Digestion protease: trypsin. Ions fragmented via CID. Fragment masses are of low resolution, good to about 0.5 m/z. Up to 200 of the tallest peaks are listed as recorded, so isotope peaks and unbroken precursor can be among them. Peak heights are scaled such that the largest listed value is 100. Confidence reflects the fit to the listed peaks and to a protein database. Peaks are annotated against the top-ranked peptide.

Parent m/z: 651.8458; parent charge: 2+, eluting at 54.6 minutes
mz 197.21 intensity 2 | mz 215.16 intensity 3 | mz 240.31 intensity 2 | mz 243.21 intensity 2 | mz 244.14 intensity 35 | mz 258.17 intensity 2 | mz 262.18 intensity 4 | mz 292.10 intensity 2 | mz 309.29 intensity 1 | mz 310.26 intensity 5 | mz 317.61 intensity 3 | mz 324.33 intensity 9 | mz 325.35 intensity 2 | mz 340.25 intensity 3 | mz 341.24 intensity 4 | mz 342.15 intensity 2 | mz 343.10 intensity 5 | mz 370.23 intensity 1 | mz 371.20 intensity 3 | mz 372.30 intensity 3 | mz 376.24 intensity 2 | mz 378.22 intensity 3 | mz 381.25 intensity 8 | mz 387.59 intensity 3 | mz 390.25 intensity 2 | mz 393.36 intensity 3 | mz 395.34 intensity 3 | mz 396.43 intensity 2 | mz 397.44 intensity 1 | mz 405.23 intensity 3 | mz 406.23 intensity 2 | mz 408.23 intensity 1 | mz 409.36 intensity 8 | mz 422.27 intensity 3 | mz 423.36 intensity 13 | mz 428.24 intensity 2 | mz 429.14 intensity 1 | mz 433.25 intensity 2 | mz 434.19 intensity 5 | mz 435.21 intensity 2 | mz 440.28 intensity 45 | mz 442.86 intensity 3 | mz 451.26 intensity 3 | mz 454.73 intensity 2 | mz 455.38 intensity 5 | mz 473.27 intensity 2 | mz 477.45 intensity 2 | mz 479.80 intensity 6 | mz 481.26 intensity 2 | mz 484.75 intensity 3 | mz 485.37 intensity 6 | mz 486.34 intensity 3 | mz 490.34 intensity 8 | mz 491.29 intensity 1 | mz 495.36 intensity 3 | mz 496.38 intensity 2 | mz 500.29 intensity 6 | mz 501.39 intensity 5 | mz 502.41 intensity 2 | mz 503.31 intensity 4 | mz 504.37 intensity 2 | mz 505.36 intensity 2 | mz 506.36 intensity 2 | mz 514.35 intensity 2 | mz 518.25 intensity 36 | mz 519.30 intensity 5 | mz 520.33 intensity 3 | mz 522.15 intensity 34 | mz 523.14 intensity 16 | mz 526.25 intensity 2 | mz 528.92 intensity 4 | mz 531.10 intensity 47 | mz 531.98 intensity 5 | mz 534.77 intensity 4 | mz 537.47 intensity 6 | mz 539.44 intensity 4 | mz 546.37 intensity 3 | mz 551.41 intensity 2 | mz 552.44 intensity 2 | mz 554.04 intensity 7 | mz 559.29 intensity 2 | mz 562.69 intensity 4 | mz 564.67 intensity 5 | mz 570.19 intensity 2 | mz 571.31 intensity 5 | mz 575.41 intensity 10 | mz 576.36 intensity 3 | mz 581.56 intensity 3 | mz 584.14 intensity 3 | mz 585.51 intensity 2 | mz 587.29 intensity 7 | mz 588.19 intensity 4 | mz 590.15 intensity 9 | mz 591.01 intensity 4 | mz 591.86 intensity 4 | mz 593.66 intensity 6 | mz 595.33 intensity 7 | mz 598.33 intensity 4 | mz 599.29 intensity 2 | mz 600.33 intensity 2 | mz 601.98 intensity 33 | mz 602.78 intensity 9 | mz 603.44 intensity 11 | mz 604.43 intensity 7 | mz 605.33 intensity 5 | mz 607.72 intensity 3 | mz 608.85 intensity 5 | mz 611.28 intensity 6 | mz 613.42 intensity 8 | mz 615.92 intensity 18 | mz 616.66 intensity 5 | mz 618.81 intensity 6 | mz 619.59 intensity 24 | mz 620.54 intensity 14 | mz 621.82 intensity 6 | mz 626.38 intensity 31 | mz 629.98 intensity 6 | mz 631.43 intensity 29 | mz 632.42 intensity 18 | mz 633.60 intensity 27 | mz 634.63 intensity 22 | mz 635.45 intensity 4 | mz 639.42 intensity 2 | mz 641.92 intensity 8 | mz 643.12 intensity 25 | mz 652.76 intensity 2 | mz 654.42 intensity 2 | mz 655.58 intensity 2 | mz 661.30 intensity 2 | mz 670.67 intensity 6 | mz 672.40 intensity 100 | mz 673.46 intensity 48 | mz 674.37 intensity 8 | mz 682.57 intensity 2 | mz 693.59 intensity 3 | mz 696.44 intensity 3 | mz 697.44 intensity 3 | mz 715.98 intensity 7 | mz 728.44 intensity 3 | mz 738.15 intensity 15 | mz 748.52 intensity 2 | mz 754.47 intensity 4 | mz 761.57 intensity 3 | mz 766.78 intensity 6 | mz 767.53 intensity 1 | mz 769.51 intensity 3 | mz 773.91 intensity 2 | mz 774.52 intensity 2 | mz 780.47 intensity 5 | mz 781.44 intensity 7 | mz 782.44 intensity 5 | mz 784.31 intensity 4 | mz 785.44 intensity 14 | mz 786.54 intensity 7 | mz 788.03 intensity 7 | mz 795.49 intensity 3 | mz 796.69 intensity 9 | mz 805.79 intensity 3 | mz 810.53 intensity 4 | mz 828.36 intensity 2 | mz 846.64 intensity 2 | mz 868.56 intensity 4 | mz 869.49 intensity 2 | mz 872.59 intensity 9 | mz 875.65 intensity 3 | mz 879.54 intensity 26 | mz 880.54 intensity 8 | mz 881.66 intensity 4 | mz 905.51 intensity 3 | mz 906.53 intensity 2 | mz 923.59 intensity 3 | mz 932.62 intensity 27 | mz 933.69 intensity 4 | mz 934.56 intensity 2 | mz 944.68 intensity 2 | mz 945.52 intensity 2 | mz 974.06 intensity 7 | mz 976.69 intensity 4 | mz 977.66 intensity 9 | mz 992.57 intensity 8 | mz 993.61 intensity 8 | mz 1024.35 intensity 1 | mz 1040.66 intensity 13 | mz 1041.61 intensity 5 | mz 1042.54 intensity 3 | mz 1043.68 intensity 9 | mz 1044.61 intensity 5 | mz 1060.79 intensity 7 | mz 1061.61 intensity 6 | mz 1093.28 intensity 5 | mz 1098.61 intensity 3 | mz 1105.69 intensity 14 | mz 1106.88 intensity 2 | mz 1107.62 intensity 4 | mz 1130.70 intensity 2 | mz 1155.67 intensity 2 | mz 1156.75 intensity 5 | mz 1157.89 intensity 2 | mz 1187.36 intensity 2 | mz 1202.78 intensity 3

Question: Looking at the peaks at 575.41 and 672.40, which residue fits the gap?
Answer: Gap of 96.99 observed, consistent with residue mass 97.05 for proline (P).

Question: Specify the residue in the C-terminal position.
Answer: The residue is lysine (K).

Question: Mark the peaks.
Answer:
y3 +FSK	381.25
y5 +GH	575.41
y6 +P	672.40
y8 +FL	932.62
y9(2+) +Q	531.10
b2 +LE	243.21
b3 +Q	371.20
b5 +FL	631.43
b6 +P	728.44
b8-17	905.51
a2	215.16
a4	490.34
y4 or b4	518.25
y7 or b7	785.44
parent-18(2+)	643.12
y5 13C	576.36
y6 13C	673.46
b8-17 13C	906.53
y8 13C	933.69

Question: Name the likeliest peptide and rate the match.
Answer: LEQFLPGHFSK - 99%

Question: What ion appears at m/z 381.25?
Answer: Assignment for m/z 381.25: y3, i.e. the last 3 residues (FSK), charge 1+.

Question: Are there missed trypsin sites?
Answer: It has none.

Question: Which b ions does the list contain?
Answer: b2, b3, b5 and b6.